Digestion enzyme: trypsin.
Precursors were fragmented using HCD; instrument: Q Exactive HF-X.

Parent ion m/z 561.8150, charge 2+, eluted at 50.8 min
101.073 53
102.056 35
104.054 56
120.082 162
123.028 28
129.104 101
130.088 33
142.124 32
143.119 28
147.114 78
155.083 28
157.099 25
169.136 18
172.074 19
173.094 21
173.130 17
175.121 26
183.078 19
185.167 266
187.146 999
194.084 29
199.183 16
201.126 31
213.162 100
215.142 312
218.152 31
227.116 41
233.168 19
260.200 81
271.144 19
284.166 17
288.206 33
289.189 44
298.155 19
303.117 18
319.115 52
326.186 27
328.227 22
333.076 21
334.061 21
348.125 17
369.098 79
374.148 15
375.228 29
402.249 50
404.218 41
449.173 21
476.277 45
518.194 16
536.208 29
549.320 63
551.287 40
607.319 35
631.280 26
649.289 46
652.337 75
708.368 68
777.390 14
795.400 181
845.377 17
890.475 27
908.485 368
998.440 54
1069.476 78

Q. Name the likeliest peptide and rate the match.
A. TILSTMTDIK - 99%

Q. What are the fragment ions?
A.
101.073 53 none
102.056 35 none
104.054 56 M immonium
120.082 162 none
123.028 28 none
129.104 101 y1-H2O
130.088 33 y1-NH3
142.124 32 none
143.119 28 none
147.114 78 y1
155.083 28 none
157.099 25 none
169.136 18 none
172.074 19 none
173.094 21 none
173.130 17 internal-LS-CO
175.121 26 none
183.078 19 none
185.167 266 none
187.146 999 a2
194.084 29 none
199.183 16 none
201.126 31 internal-LS
213.162 100 none
215.142 312 b2
218.152 31 none
227.116 41 none
233.168 19 none
260.200 81 y2
271.144 19 none
284.166 17 none
288.206 33 none
289.189 44 none
298.155 19 none
303.117 18 none
319.115 52 none
326.186 27 none
328.227 22 b3
333.076 21 none
334.061 21 none
348.125 17 internal-MTD
369.098 79 none
374.148 15 none
375.228 29 y3
402.249 50 none
404.218 41 none
449.173 21 internal-TMTD
476.277 45 y4
518.194 16 none
536.208 29 none
549.320 63 none
551.287 40 none
607.319 35 y5
631.280 26 none
649.289 46 none
652.337 75 none
708.368 68 y6
777.390 14 y7-H2O
795.400 181 y7
845.377 17 none
890.475 27 y8-H2O
908.485 368 y8
998.440 54 none
1069.476 78 none

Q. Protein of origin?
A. Glutamate--tRNA ligase (gltX, A0AB35G0R2, Leuconostoc gelidum), residues 484 to 493.

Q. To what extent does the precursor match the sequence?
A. That is an error of +13.6 ppm, since the calculated m/z is 561.8074.

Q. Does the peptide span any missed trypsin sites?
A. None present.

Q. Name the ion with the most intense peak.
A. The identity of the m/z 187.146 peak is a2: the first 2 residues (TI), charge 1+, minus CO.